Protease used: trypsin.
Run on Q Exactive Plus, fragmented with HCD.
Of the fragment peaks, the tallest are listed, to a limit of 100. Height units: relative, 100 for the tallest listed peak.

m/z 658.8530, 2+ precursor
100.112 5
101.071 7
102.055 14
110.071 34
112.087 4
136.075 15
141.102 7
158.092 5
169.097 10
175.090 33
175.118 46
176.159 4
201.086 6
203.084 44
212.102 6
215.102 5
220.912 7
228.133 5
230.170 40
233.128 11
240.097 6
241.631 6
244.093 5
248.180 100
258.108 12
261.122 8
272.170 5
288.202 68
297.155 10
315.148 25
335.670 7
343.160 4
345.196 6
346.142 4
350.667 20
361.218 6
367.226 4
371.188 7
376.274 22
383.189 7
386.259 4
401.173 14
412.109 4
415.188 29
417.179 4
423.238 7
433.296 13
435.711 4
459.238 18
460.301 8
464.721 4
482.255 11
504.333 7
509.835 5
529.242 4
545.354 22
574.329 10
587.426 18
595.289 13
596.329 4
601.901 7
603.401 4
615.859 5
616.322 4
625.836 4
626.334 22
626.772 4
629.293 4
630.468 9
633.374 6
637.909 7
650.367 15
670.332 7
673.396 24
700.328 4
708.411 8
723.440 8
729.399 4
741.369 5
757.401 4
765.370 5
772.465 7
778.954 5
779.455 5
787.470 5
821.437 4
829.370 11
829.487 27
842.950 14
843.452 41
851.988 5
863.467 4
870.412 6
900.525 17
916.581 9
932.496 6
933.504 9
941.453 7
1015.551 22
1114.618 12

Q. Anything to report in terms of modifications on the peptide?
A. Nope.

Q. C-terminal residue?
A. Arginine, written R.

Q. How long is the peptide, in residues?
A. 13 residues.

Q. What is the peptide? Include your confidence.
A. AMVDAGVVNVSVR
Posterior probability: 0.99

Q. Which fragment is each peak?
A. {"175.118": "y1", "203.084": "b2", "175.090": "a2", "829.487": "y8", "673.396": "y6", "1015.551": "y10", "900.525": "y9", "1114.618": "y11", "574.329": "y5", "772.465": "y7", "361.218": "y3", "158.092": "y1-17", "244.093": "internal-DAG", "228.133": "internal-AGV", "343.160": "internal-VDAG", "112.087": "immonium R-17", "346.142": "internal-MVD", "417.179": "b4"}

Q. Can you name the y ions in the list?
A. y1, y3, y5, y6, y7, y8, y9, y10 and y11.

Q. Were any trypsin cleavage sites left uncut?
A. Missed sites: 0.

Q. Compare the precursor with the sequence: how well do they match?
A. The calculated m/z is 658.8532, so the error is -0.3 ppm.

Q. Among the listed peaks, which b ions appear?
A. b2 and b4.